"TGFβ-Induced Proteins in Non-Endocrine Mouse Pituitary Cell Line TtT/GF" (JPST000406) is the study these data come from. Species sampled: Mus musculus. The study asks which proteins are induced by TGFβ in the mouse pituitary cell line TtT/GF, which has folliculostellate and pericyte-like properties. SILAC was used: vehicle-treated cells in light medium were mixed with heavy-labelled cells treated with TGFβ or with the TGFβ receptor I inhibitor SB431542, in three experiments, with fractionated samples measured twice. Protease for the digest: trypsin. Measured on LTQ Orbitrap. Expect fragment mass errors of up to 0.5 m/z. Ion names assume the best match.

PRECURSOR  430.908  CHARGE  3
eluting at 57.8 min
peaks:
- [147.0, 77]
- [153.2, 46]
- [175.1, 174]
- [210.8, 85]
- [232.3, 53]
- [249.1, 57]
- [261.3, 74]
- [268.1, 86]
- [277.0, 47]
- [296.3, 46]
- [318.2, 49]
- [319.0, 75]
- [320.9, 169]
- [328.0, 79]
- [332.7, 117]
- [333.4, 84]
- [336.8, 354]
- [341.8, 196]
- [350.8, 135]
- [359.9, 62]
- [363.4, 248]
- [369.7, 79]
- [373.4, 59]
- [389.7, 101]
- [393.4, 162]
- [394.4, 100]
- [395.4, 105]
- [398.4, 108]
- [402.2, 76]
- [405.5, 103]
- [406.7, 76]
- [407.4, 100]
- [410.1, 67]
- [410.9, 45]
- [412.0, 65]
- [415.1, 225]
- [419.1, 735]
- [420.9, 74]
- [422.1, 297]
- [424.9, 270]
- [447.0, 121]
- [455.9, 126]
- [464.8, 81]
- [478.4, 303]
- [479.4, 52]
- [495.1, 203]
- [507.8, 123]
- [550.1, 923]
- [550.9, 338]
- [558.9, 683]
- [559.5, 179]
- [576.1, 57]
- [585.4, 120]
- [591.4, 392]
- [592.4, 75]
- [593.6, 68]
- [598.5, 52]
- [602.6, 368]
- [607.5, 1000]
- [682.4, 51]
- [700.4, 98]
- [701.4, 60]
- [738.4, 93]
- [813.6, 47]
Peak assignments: 153.2 (y1); 363.4 (y3); 478.4 (y4); 591.4 (y5); 296.3 (y5^2); 738.4 (y6); 369.7 (y6^2); 495.1 (y8^2); 558.9 (y9^2); 602.6 (y10^2); 175.1 (b2); 700.4 (b6); 350.8 (b6^2); 813.6 (b7); 407.4 (b7^2); 464.8 (b8^2); 682.4 (b6-H2O); 341.8 (b6-H2O^2); 398.4 (b7-H2O^2); 455.9 (b8-H2O^2); 479.4 (y4 isotope); 592.4 (y5 isotope)
Sequence: SSQHLFLDLPK[Label:13C(6)]
Assignment confidence: 99%
PTMs: a heavy SILAC label on K11
Formula: C53[13C]6H93N15O17
Cleavages seen: 8 of 10
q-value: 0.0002
From protein: Methionine--tRNA ligase, cytoplasmic (Mars1, Q68FL6)
Position in protein: 448-458